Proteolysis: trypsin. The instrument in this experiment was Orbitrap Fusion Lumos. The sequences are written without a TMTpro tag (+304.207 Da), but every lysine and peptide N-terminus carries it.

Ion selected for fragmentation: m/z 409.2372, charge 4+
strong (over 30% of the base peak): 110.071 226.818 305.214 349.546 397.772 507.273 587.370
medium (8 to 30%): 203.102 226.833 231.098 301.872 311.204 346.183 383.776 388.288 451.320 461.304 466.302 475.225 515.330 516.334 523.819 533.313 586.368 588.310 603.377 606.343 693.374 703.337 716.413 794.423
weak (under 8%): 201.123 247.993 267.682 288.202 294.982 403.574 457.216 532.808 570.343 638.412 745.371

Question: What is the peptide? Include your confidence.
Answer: GKHDIEGNR
Probability correct: 98%

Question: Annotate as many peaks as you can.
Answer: 346.183: y3, 475.225: y4, 588.310: y5, 703.337: y6, 397.772: b2²⁺, 466.302: b3²⁺, 311.204: b3³⁺, 523.819: b4²⁺, 349.546: b4³⁺, 457.216: y4-H2O, 110.071: immonium H, 305.214: tag ion

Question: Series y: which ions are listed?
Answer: y3, y4, y5 and y6.

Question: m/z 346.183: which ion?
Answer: The peak at m/z 346.183 is assigned to y3, which represents the last 3 residues (GNR), charge 1+.